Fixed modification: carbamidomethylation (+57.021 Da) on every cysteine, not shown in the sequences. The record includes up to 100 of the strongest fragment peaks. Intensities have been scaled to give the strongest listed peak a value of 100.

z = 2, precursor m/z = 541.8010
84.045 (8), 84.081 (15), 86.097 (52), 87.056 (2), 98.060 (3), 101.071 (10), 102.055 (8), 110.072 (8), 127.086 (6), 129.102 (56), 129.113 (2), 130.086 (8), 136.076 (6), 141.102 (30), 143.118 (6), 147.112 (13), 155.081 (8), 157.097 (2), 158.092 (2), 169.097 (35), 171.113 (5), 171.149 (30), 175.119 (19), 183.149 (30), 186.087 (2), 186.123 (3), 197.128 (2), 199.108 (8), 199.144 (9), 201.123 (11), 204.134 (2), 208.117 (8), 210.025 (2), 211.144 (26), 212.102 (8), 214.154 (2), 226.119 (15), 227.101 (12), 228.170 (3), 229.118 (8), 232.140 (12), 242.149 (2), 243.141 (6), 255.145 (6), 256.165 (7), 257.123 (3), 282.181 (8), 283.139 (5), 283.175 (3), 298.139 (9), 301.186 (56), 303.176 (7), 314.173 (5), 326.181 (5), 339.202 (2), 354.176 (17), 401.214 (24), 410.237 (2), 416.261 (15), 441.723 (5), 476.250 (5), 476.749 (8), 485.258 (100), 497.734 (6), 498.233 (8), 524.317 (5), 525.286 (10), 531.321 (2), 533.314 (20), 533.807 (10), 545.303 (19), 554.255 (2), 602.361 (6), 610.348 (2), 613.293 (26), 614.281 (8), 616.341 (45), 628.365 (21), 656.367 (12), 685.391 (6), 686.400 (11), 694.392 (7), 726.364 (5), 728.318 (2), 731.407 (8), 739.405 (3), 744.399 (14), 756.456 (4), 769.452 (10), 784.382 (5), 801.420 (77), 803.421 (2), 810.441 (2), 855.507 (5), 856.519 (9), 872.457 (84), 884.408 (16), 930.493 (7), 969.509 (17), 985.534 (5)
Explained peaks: 84.045 [immonium E-H2O] | 86.097 [immonium L/I] | 101.071 [immonium Q] | 102.055 [immonium E] | 129.113 [immonium R] | 141.102 [internal PA-CO] | 158.092 [y1-NH3] | 169.097 [internal PA] | 175.119 [y1] | 183.149 [a2] | 186.087 [internal GQ] | 211.144 [b2] | 226.119 [internal PAG] | 232.140 [y2] | 242.149 [internal LAG] | 257.123 [internal AGQ] | 282.181 [b3] | 303.176 [y3] | 314.173 [internal AEL] | 339.202 [b4] | 401.214 [y8 2+] | 416.261 [y4] | 476.250 [y10-H2O 2+] | 476.749 [y10-NH3 2+] | 485.258 [y10 2+] | 545.303 [y5] | 616.341 [y6] | 744.399 [y7] | 801.420 [y8] | 872.457 [y9] | 969.509 [y10]
Leading candidate: LPAGQAELAGR
Probability correct: 99%
Other possibilities: n/a
Precursor error: -0.5 ppm; Neutral mass: 1081.587 Da
Looks chimeric with: GPGAAEAVVTGR, charge 2, m/z 542.79; its peaks: 155.081 [b2] | 212.102 [b3] | 283.139 [b4] | 354.176 [b5] | 531.321 [y5] | 554.255 [b7] | 602.361 [y6] | 731.407 [y7] | 930.493 [y10]

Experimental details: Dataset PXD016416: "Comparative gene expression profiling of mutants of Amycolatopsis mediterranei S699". Source species: Amycolatopsis mediterranei S699. Proteome profiling compares wild type Amycolatopsis mediterranei S699 with the mutant DCO#34, which produces 24-desmethylrifamycin B, at 42 h and 96 h of growth to study how rifamycin and its analog are made. A strain that does not produce the analog serves as negative control. Recorded for this sample: material: cells. Proteins were proteolysed with trypsin. Measured on Q Exactive.